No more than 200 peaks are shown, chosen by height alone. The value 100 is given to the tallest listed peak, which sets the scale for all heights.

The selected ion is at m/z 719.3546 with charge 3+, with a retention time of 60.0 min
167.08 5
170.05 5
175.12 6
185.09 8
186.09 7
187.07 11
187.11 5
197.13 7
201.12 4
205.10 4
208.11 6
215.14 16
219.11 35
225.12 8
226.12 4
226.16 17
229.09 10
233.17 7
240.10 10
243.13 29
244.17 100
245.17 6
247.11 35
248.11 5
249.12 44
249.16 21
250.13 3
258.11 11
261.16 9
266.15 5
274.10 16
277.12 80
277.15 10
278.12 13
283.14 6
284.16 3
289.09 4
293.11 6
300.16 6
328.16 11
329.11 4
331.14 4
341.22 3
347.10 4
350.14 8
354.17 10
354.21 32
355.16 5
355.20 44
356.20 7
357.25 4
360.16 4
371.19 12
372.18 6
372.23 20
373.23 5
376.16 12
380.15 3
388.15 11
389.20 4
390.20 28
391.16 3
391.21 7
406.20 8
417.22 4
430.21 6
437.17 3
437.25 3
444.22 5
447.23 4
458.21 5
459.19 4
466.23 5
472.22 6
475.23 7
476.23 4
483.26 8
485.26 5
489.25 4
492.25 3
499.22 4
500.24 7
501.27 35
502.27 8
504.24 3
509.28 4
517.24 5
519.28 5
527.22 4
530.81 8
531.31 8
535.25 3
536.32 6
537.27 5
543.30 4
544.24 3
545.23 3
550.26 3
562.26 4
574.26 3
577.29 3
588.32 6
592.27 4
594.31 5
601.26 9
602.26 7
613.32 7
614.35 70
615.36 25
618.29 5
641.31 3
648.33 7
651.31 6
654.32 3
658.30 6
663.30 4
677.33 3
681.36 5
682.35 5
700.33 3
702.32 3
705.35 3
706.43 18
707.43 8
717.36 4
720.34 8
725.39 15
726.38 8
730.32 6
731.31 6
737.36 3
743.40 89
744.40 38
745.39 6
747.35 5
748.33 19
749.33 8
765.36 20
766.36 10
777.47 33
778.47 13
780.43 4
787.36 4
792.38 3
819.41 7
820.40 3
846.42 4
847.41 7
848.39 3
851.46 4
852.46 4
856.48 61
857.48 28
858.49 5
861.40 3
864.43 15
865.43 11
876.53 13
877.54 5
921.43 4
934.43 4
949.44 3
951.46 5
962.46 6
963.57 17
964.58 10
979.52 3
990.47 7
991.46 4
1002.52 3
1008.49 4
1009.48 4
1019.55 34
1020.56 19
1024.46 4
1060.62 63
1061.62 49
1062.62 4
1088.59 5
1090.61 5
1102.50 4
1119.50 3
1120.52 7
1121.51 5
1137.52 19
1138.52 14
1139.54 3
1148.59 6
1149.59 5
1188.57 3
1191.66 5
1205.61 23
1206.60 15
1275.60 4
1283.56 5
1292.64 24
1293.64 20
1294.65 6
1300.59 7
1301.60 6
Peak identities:
  244.17 y2 +PK
  372.23 y3 +Q
  501.27 y4 +E
  614.35 y5 +L
  743.40 y6 +E
  856.48 y7 +L
  1019.55 y8 +Y
  1148.59 y9 +E
  1205.61 y10 +G
  1292.64 y11 +S
  277.12 b2 +FE
  390.20 b3 +L
  537.27 b4 +F
  765.36 b7 +GGN
  864.43 b8 +V
  951.46 b9 +S
  1008.49 b10 +G
  1137.52 b11 +E
  1300.59 b12 +Y
  226.16 y2-H2O
  354.21 y3-H2O
  355.20 y3-NH3
  483.26 y4-H2O
  725.39 y6-H2O
  1002.52 y8-NH3
  1188.57 y10-NH3
  1275.60 y11-NH3
  747.35 b7-H2O
  748.33 b7-NH3
  846.42 b8-H2O
  847.41 b8-NH3
  934.43 b9-NH3
  990.47 b10-H2O
  1283.56 b12-NH3
  249.12 a2
  509.28 a4
  737.36 a7
  187.07 internal-GE
  187.11 internal-VS
  205.10 internal-FG
  215.14 internal-EL-CO
  225.12 internal-EL-H2O
  226.12 internal-QP
  229.09 internal-GGN
  233.17 internal-LF-CO
  240.10 internal-EQ-H2O
  243.13 internal-EL
  249.16 internal-YL-CO
  258.11 internal-EQ
  261.16 internal-LF
  274.10 internal-SGE
  277.15 internal-YL
  293.11 internal-EY
  328.16 internal-GGNV
  350.14 internal-GEY
  355.16 internal-EQP
  371.19 internal-LEQ
  376.16 internal-FGGN
  406.20 internal-EYL
  437.17 internal-SGEY
  485.26 internal-LELE
  500.24 internal-ELEQ
  519.28 internal-YLEL
  245.17 y2 iso1
  250.13 a2 iso1
  278.12 b2 iso1
  356.20 y3-NH3 iso1
  373.23 y3 iso1
  391.21 b3 iso1
  502.27 y4 iso1
  615.36 y5 iso1
  744.40 y6 iso1
  749.33 b7-NH3 iso1
  766.36 b7 iso1
  857.48 y7 iso1
  858.49 y7 iso2
  865.43 b8 iso1
  991.46 b10-H2O iso1
  1020.56 y8 iso1
  1138.52 b11 iso1
  1149.59 y9 iso1
  1206.60 y10 iso1
  1293.64 y11 iso1
  1294.65 y11 iso2
Top hit: FELFGGNVSGEYLELEQPK [99%]
Modified residues: none
Elemental formula: C99H146N22O32
Matched intensity: 63%
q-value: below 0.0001
Neutral mass: 2155.042 Da
Stretches of unproven order: F1-E2, G5-N7, P18-K19

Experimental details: This one is from Fusarium graminearum. Sample details: extract: stress granule-enriched fraction. Digestion was done with trypsin. Acquired on Q Exactive.